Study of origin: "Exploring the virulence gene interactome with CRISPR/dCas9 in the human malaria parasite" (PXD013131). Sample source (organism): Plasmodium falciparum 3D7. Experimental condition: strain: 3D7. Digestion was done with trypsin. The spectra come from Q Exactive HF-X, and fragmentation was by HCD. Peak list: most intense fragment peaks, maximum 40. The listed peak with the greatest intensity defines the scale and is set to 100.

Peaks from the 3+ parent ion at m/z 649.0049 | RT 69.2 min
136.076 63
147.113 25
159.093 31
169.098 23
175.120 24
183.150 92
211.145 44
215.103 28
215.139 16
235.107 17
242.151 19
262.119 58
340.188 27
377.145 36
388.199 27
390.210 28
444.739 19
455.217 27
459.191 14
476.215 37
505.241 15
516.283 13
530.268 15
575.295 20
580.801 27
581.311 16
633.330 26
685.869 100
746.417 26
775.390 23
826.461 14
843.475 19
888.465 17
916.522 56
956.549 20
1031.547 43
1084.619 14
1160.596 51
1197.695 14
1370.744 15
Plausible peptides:
1. VDFNVPIEN[Deamidated]GIIKDTNR (prob. 99%)
Mods: deamidation on N9
Chemical formula: C85H137N23O29
Calculated mass: 1943.9953 Da
Precursor error: -1.2 ppm
Bonds covered: 11 of 16
Protein: Phosphoglycerate kinase (PGK, P27362)
Observed mass: 1943.993 Da
Marked peaks: 685.87 (y(12)^2) | 183.15 (internal PI-CO) | 262.12 (internal FN) | 916.52 (y(8)) | 1160.60 (y(10)) | 211.15 (internal PI) | 1031.55 (y(9)) | 476.22 (b(4)) | 377.15 (internal DFN) | 215.10 (b(2)) | 390.21 (y(3)) | 580.80 (y(10)^2) | 340.19 (internal PIE) | 455.22 (internal PIEN[Deamidated]) | 746.42 (y(6)) | 633.33 (y(5)) | 175.12 (y(1)) | 1370.74 (y(12)) | 505.24 (y(4)) | 459.19 (b(4)-NH3) | 516.28 (y(9)^2)